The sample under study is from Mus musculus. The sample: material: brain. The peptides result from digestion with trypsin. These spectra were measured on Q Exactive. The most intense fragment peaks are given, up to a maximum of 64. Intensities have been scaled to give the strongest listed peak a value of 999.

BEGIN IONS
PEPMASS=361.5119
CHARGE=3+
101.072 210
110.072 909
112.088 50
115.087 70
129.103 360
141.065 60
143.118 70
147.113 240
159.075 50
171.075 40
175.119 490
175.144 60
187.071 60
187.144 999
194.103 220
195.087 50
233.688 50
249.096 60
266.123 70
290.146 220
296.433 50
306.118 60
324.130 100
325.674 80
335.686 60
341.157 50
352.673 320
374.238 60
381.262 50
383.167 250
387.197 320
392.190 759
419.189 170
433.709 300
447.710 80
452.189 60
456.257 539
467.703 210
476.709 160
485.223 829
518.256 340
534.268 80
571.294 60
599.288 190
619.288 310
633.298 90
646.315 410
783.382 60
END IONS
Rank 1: IGEHQVEDR (high, 99%)
PTMs: none
Elemental formula: C44H71N15O17
Calculated monoisotopic mass: 1081.5152 Da
Explained intensity: 50%
Protein match: Synapsin-2 (Syn2, Q64332)
Species: Mus musculus
Residues whose order the peaks leave open: G2-E3
Fragment assignments: [(175.119, "y1"), (290.146, "y2"), (419.189, "y3"), (518.256, "y4"), (646.315, "y5"), (783.382, "y6"), (392.190, "y6^2+"), (485.223, "y8^2+"), (447.710, "y7-H2O^2+"), (476.709, "y8-NH3^2+"), (143.118, "a2"), (159.075, "internal-GE-CO"), (187.071, "internal-GE"), (266.123, "internal-HQ"), (306.118, "internal-GEH-H2O"), (324.130, "internal-GEH"), (452.189, "internal-GEHQ"), (101.072, "imm(Q)"), (110.072, "imm(H)"), (112.088, "imm(R-NH3)")]